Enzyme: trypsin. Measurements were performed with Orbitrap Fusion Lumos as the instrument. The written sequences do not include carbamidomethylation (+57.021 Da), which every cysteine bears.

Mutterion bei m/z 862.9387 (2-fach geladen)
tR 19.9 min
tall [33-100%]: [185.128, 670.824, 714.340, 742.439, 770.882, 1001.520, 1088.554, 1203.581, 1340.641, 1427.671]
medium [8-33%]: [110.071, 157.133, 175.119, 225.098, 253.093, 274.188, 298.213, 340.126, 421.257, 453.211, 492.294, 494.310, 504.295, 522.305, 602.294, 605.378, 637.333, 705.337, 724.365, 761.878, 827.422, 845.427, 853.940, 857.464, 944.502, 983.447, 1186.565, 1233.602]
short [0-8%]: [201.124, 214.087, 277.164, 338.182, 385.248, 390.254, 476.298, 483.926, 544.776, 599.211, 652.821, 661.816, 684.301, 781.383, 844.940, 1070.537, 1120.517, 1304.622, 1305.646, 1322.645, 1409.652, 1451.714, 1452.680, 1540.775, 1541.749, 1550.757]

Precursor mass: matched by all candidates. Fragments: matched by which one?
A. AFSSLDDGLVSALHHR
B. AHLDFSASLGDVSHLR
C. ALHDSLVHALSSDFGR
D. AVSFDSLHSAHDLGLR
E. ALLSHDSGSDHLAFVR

Best fit: E
Matches among the b and y ions: 3 for A, 3 for B, 11 for C, 3 for D and 32 for E.

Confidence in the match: confident
What each peak is: 175.119: y1 +R, 274.188: y2 +V, 421.257: y3 +F, 492.294: y4 +A, 605.378: y5 +L, 742.439: y6 +H, 857.464: y7 +D, 944.502: y8 +S, 1001.520: y9 +G, 1088.554: y10 +S, 544.776: y10(2+), 1203.581: y11 +D, 602.294: y11(2+), 1340.641: y12 +H, 670.824: y12(2+), 1427.671: y13 +S, 714.340: y13(2+), 770.882: y14(2+) +L, 827.422: y15(2+) +L, 185.128: b2 +AL, 298.213: b3 +L, 385.248: b4 +S, 522.305: b5 +H, 637.333: b6 +D, 724.365: b7 +S, 781.383: b8 +G, 983.447: b10 +SD, 1120.517: b11 +H, 1233.602: b12 +L, 1304.622: b13 +A, 652.821: b13(2+), 1550.757: b15 +FV, 1070.537: y10-18, 1186.565: y11-17, 661.816: y12-18(2+), 1409.652: y13-18, 705.337: y13-18(2+), 761.878: y14-18(2+), 504.295: b5-18, 157.133: a2, 494.310: a5, 853.940: precursor-18(2+), 201.124: internal-LS, 225.098: internal-SH, 253.093: internal-HD, 338.182: internal-LSH, 340.126: internal-SHD, 453.211: internal-LSHD, 110.071: Imm-H